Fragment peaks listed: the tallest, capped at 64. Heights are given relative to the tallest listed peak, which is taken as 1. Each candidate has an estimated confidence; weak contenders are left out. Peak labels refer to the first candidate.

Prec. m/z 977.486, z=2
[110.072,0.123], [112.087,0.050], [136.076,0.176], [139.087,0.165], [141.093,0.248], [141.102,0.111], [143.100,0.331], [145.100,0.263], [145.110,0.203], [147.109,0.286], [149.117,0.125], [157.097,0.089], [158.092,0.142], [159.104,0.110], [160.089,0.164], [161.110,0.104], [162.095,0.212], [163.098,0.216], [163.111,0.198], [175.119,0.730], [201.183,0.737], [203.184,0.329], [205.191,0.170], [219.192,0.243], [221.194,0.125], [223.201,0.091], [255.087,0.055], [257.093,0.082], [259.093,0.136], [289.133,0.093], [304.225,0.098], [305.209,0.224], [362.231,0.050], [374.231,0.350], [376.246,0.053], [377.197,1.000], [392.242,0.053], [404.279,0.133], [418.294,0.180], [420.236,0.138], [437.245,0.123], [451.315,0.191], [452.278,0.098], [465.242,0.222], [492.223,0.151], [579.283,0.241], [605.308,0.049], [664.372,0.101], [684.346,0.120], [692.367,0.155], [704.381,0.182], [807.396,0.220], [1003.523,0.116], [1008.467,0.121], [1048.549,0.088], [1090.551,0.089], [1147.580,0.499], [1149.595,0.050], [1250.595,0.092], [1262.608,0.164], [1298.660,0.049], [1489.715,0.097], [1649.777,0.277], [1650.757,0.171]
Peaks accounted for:
- y3, 377.197
- y1, 175.119
- y11, 1147.580
- b2, 579.283
- b1, 465.242
- b4, 807.396
- y6, 704.381
- y12, 1262.608
- b3, 692.367
- y4, 492.223
- y1-NH3, 158.092
- a1, 437.245
- b7, 1008.467
- y9, 1003.523
- a3, 664.372
- y14, 1489.715
- y2-NH3, 289.133
- b9, 1250.595
- y10, 1090.551
- immonium R-NH3, 112.087
- y5, 605.308
ID: [iTRAQ8plex]-C[Carbamidomethyl]NLDGSGLEVIDAMR
Estimated probability: 99%
Runners-up: none close
Modifications: an iTRAQ 8-plex tag on the N-terminus and carbamidomethylation on C1
Elemental formula: C73[13C]7H136N23[15N]O28S2
Matched intensity: 38%
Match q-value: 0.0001
Observed mass: 1952.957 Da
Stretches of unproven order: L8-E9, A13-M14

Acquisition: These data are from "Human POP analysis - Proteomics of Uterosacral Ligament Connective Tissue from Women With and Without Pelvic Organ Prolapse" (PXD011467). Material from Homo sapiens was analysed. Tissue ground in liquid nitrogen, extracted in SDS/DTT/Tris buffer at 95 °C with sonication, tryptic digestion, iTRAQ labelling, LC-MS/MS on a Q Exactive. Sample conditions: material: uterosacral ligament connective tissue. Proteins were cut into peptides with trypsin. Analysis was carried out on Q Exactive.